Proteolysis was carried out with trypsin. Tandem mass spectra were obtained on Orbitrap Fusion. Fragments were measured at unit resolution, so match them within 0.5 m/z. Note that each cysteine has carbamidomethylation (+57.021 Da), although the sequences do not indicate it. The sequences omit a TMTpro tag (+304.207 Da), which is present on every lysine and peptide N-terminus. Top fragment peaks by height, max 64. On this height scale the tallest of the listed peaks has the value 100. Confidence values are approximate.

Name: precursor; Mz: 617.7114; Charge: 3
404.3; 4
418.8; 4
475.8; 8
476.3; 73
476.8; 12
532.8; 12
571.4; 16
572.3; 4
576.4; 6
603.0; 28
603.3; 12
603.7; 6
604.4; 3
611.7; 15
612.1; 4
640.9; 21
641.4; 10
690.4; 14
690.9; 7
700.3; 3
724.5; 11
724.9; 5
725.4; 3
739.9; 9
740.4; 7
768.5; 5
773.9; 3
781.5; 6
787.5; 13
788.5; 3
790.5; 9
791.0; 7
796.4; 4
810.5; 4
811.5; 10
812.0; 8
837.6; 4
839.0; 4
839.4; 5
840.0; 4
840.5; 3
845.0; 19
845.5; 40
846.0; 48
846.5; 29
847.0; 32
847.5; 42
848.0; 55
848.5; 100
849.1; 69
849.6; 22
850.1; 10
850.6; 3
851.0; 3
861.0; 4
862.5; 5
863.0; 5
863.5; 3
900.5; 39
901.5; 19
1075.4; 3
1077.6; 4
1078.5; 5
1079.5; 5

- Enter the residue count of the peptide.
  Number of residues: 11.

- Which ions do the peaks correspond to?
  y5+ 571.4
y6+ 700.3
y7+ 787.5
y8+ 900.5
y10++ 724.5
b1+ 404.3
b3++ 476.3
b4++ 532.8
b5++ 576.4
b6++ 640.9
b7++ 690.4
b8++ 739.9
b9++ 790.5
b10++ 839.0
parent-H2O+++ 611.7
y5+ M+1 572.3
y7+ M+1 788.5
y8+ M+1 901.5

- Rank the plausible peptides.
  VKDISEVVTPR
Estimated confidence: 99%

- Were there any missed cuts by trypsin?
  1 in total, after K2.

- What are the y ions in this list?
  y5, y6, y7, y8 and y10.